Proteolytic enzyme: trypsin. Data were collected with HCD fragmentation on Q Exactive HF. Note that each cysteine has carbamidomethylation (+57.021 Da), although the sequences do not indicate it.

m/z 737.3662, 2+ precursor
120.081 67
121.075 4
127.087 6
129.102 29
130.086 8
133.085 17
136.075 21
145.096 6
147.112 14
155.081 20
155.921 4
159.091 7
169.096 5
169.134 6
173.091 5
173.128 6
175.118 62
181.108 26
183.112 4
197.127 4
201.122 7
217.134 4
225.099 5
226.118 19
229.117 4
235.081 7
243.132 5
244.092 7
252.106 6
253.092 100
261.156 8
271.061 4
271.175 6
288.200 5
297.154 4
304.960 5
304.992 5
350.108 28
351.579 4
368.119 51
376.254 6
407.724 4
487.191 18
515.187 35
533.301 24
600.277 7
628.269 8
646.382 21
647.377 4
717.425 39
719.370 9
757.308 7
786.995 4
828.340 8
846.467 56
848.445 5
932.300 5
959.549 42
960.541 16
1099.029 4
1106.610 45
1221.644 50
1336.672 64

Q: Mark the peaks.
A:
m/z 120.081: imm. F
m/z 173.128: int. IS-CO
m/z 175.118: y1
m/z 183.112: int. IS-H2O
m/z 201.122: int. IS
m/z 225.099: a2
m/z 235.081: b2-H2O
m/z 243.132: int. LE
m/z 253.092: b2
m/z 271.175: y2-NH3
m/z 288.200: y2
m/z 350.108: b3-H2O
m/z 368.119: b3
m/z 487.191: a4
m/z 515.187: b4
m/z 533.301: y5
m/z 600.277: a5
m/z 628.269: b5
m/z 646.382: y6
m/z 717.425: y7
m/z 757.308: b6
m/z 828.340: b7
m/z 846.467: y8
m/z 959.549: y9
m/z 1106.610: y10
m/z 1221.644: y11
m/z 1336.672: y12

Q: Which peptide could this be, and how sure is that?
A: HDDFLEAISSALR (99%)

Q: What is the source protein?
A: HEAT repeat-containing protein 3 (Heatr3, Q8BQM4), residues 507 to 519.

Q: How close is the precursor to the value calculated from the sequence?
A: m/z calculated: 737.3703. Resulting error: -5.5 ppm.

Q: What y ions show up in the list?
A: y1, y2, y5, y6, y7, y8, y9, y10, y11 and y12.